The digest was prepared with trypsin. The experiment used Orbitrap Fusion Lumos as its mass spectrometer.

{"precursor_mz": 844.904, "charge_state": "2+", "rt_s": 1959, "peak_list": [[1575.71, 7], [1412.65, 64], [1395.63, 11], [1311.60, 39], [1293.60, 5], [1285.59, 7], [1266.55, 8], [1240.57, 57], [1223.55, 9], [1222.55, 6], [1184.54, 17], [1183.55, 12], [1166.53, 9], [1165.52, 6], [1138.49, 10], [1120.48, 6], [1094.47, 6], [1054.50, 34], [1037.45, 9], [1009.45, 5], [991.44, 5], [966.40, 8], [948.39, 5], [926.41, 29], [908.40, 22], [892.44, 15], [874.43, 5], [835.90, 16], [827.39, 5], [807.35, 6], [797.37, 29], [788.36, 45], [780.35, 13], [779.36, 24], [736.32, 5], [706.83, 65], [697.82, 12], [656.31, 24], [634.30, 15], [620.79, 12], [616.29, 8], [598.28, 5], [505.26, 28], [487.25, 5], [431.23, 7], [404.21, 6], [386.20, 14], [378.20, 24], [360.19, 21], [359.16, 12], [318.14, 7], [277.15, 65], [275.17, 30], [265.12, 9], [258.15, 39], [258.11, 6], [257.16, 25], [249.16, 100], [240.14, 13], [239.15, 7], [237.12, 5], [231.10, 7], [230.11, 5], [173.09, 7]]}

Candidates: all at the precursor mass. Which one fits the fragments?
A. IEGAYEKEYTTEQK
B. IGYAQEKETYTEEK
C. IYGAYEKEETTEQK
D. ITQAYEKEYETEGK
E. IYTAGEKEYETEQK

E, namely IYTAGEKEYETEQK.

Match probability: 0.99
Labelled peaks: a2 at 249.16, y12++ at 706.83, b2 at 277.15, y12 at 1412.65, y10 at 1240.57, y13++ at 788.36, y2-NH3 at 258.15, y11 at 1311.60, y8 at 1054.50, y2 at 275.17, y6 at 797.37, y7 at 926.41, y4 at 505.26, y2-H2O at 257.16, b3 at 378.20, y6-H2O at 779.36, y11++ at 656.31, y7-H2O at 908.40, b3-H2O at 360.19, b10 at 1184.54, p-H2O++ at 835.90, y5 at 634.30, b8 at 892.44, y3-H2O at 386.20, y6-NH3 at 780.35, y9 at 1183.55, y12-H2O++ at 697.82, y10++ at 620.79, internal TEQ at 359.16, y12-NH3 at 1395.63, internal YT at 265.12, b10-H2O at 1166.53, y10-H2O 13C at 1223.55, y5-H2O at 616.29, b4-H2O at 431.23, y13 at 1575.71, internal TA at 173.09, internal ET at 231.10, b11 at 1285.59, y3 at 404.21, y10-H2O at 1222.55, internal EQ at 258.11, internal YT-CO at 237.12, y11-H2O at 1293.60, y4-H2O at 487.25, b8-H2O at 874.43, internal TAG at 230.11